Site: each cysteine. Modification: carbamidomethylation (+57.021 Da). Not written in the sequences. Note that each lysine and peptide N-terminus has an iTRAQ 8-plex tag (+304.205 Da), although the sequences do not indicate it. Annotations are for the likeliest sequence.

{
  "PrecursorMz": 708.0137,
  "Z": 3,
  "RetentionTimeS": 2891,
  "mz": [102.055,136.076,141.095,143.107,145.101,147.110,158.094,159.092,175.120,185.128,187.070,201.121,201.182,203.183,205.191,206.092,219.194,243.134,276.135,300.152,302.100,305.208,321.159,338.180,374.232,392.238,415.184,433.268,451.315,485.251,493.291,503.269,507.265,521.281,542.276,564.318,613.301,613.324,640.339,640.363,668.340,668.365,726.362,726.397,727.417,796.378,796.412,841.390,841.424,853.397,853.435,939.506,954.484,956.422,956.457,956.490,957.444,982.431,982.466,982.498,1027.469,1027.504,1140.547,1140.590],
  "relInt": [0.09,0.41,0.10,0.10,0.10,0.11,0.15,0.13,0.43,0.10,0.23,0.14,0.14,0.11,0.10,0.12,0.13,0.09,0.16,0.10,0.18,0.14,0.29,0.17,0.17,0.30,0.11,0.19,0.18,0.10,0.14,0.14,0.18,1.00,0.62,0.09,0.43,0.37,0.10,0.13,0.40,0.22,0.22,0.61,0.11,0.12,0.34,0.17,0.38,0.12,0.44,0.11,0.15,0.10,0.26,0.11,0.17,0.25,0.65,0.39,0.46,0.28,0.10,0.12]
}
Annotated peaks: 175.120 -> y1, 338.180 -> y2, 485.251 -> y3, 243.134 -> y3++, 542.276 -> y4, 613.301 -> y5, 726.397 -> y6, 841.424 -> y7, 956.457 -> y8, 1027.469 -> y9, 1140.590 -> y10, 392.238 -> b1, 521.281 -> b2, 668.365 -> b3, 796.412 -> b4, 853.435 -> b5, 982.466 -> b6, 158.094 -> y1-NH3, 321.159 -> y2-NH3, 503.269 -> b2-H2O, 493.291 -> a2, 640.363 -> a3, 954.484 -> a6, 185.128 -> internal LA, 187.070 -> internal GE, 276.135 -> internal FQ, 302.100 -> internal ADD, 415.184 -> internal LADD, 102.055 -> E immonium, 136.076 -> Y immonium
Call: SEFQGELADDLAGFYR
Match probability: 0.99
Cleavages seen: 15 of 15 | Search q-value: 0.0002 | Source protein: Aminopeptidase N (ANPEP, P79171) | Taxon: Felis catus | Neutral mass: 2121.019 Da

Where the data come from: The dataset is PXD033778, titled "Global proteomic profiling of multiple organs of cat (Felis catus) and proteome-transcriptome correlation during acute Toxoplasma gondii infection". Taxonomy: Felis catus. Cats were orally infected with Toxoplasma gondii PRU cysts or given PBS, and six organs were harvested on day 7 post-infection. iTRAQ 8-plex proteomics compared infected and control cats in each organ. Conditions of this sample: time: 7 days post-infection. Protein cleavage by trypsin. Recorded on TripleTOF 5600.